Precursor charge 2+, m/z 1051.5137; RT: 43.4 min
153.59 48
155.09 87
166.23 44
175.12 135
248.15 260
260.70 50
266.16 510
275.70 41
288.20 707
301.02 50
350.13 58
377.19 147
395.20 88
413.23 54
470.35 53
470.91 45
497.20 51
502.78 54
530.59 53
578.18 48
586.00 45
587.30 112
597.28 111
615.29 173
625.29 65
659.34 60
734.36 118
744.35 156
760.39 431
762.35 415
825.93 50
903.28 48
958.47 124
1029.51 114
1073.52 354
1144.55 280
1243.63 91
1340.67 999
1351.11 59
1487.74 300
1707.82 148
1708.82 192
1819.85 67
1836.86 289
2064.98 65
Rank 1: HKEGYFPVAPTDTQQDIR
Confidence in the match: firm
Elemental formula: C93H140N26O30
Calculated mass: 2101.0229 Da
Error: -4.8 ppm
Intensity explained: 84%
Bonds covered: 11 of 17
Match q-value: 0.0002
Ion assignments: 1340.67 y12, 288.20 y2, 266.16 b2, 760.39 y6, 762.35 b6, 1073.52 y9, 1487.74 y13, 1836.86 y16, 1144.55 y10, 248.15 b2-H2O, 1708.82 y15+i, 615.29 b5, 744.35 b6-H2O, 1707.82 y15, 377.19 b3-H2O, 175.12 y1, 958.47 b8, 734.36 a6, 1029.51 b9, 1243.63 y11, 395.20 b3, 1819.85 y16-NH3, 659.34 y5, 350.13 internal-EGY, 497.20 internal-EGYF

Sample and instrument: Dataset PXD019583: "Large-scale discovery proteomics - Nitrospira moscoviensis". The sample material stems from Nitrospira moscoviensis. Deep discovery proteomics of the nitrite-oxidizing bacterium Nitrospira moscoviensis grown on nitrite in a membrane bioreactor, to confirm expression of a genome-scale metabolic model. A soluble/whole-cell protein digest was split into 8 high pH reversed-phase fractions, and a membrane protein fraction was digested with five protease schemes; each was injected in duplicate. Proteins were subjected to digestion with trypsin. Data acquired on Q Exactive.